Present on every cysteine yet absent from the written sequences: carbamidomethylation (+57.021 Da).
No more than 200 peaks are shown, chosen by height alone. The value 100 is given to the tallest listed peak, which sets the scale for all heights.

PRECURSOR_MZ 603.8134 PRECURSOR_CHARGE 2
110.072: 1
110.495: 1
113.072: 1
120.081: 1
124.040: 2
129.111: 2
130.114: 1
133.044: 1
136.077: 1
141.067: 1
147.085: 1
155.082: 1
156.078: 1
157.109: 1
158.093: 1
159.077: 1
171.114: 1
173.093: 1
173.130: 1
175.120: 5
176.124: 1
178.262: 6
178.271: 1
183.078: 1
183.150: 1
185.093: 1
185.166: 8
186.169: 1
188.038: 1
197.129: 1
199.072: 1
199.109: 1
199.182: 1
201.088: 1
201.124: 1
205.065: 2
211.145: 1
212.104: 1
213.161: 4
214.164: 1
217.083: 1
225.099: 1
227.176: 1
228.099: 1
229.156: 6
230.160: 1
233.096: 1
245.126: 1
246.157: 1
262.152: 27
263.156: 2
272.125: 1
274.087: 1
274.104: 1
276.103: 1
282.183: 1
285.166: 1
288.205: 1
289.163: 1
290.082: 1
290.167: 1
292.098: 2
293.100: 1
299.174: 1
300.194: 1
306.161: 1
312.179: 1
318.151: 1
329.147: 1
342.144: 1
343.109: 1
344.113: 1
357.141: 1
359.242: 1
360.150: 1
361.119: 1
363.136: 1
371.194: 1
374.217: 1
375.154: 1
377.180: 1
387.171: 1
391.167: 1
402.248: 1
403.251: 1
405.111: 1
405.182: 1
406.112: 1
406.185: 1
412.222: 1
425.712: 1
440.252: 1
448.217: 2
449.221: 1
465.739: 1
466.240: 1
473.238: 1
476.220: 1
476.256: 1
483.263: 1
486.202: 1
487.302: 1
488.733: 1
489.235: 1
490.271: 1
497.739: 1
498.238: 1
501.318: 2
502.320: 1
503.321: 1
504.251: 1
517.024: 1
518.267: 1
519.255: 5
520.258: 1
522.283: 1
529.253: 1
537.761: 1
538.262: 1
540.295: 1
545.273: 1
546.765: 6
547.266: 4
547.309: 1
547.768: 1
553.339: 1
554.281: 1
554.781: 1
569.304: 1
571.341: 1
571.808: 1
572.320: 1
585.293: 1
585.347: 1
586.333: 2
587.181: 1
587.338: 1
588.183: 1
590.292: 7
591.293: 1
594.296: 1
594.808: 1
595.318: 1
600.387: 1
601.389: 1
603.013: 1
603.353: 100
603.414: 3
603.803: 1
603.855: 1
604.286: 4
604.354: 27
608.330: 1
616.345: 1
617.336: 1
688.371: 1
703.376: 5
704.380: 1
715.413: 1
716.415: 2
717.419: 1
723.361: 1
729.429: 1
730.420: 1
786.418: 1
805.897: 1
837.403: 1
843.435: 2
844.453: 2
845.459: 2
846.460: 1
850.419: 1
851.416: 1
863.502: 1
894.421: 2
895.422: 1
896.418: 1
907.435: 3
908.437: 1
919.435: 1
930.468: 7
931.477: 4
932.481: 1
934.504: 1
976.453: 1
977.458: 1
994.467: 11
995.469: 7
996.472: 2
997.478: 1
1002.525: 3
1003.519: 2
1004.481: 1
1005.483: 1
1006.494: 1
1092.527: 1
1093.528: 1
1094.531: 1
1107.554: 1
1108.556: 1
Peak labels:
y1: 175.120
y2: 262.152
y3: 377.180
y4: 448.217
y5: 519.255
y6: 590.292
y7: 703.376
y8: 850.419
y8^2+: 425.712
y9: 907.435
y10: 994.467
y10^2+: 497.739
y11: 1107.554
y11^2+: 554.281
b2: 213.161
b3: 300.194
b5: 504.251
b6: 617.336
b7: 688.371
y1-H2O: 157.109
y1-NH3: 158.093
y2-NH3: 245.126
y3-NH3: 360.150
y8-CH4SO: 786.418
y9-CH4SO: 843.435
y10-CH4SO: 930.468
y10-H2O: 976.453
y10-CH4SO^2+: 465.739
y10-H2O^2+: 488.733
y11-CH4SO^2+: 522.283
y11-H2O^2+: 545.273
b3-H2O: 282.183
b5-CH4SO: 440.252
b6-CH4SO: 553.339
a2: 185.166
a5: 476.256
p-H2O^2+: 594.808
internal-LS-CO: 173.130
internal-LS: 201.124
internal-GM[Oxidation]: 205.065
internal-SGM[Oxidation]-H2O: 274.087
internal-ADS: 274.104
internal-SGM[Oxidation]: 292.098
internal-GM[Oxidation]L: 318.151
internal-AAAD: 329.147
internal-LSGM[Oxidation]: 405.182
y1 13C: 176.124
a2 13C: 186.169
b2 13C: 214.164
y2 13C: 263.156
internal-SGM[Oxidation] 13C: 293.100
internal-LSGM[Oxidation] 13C: 406.185
y4 13C: 449.221
y10-CH4SO^2+ 13C: 466.240
y10-H2O^2+ 13C: 489.235
y5 13C: 520.258
y11^2+ 13C: 554.781
y6 13C: 591.293
y7 13C: 704.380
y8 13C: 851.416
y9 13C: 908.437
y10-CH4SO 13C: 931.477
y10-CH4SO 13C2: 932.481
y10-H2O 13C: 977.458
y10 13C: 995.469
y10 13C2: 996.472
y10 13C3: 997.478
y11 13C: 1108.556
Sequence: VLSGM[Oxidation]LAAADSR
Confidence: 0.99
Not ruled out: none
PTMs: oxidation on M5
Precursor error: +4.0 ppm
Share of listed intensity explained: 36%
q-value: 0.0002
Protein's organism: Rhizobium etli
Observed mass: 1205.612 Da
Residues the ladder does not order: none
Apparently also in the isolation window: EACEDVVLNR [z=2] - b2 201.088, y2 289.163, b3 361.119, y3 402.248, y4 501.318, y5 600.387, y6 715.413, y7 844.453

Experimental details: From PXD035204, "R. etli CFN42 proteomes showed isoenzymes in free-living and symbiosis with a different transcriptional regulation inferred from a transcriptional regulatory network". Sample: Rhizobium etli CFN 42. Recorded for this sample: strain: CFN42; material: bacteroids from root nodules; setting: symbiosis with Phaseolus vulgaris; time: 18 days post-inoculation. Digestion of the proteins employed trypsin. Peptides were fragmented with HCD and the spectra were recorded on LTQ.